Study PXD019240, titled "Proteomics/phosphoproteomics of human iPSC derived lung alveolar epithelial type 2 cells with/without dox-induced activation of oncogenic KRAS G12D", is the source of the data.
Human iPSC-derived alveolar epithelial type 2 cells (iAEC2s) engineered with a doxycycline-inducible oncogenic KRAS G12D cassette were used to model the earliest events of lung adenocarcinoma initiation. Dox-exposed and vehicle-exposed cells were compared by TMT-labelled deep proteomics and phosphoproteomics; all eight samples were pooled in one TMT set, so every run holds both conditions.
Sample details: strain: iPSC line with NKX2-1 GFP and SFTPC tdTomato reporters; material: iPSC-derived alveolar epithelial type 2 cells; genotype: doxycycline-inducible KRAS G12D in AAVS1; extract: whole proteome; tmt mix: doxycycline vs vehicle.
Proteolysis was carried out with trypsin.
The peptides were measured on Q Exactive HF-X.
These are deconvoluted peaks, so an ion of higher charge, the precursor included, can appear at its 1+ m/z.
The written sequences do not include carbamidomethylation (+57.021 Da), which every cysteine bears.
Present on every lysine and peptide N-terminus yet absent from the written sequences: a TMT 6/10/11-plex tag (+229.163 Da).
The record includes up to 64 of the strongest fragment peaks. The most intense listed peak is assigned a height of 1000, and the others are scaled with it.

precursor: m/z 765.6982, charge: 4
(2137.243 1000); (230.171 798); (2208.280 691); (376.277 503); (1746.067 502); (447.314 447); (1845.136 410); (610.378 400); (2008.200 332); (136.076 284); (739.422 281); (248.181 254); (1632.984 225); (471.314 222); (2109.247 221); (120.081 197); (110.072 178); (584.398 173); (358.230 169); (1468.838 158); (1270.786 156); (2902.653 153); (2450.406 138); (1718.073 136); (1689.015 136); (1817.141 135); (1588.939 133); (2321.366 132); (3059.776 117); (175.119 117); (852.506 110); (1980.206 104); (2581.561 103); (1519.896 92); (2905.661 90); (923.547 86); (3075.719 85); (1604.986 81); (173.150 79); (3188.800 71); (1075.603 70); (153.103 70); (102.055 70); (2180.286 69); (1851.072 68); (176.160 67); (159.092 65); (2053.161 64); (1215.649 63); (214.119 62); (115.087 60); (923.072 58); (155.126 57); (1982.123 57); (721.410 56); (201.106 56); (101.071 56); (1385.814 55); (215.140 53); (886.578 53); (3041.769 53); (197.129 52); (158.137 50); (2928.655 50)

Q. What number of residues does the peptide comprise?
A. The peptide is 18 residues long.

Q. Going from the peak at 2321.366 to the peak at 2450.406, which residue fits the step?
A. They sit 129.040 apart, and that matches glutamate (E) (residue mass 129.043).

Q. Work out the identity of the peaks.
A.
  2137.24 b12
  230.17 intact tag
  2208.28 b13
  376.28 y1
  1746.07 b9
  447.31 y2
  1845.14 b10
  610.38 y3
  2008.20 b11
  136.08 Y immonium
  739.42 y4
  1632.98 b8
  2109.25 a12
  2450.41 b15
  1718.07 a9
  1817.14 a10
  2321.37 b14
  3059.78 prec
  852.51 y5
  1980.21 a11
  1519.90 b7
  923.55 y6
  1604.99 a8
  102.06 E immonium
  2180.29 a13
  1215.65 y8
  923.07 b10^2
  721.41 y4-18

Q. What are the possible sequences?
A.
  TSEEEKKLLVYEALEYAK - 99%

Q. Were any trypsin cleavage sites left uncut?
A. Missed cleavage count: 2; located after K6 and K7.

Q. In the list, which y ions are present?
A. y1, y2, y3, y4, y5, y6 and y8.

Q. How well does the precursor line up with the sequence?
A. Theoretical m/z 765.6976; mass error +0.8 ppm.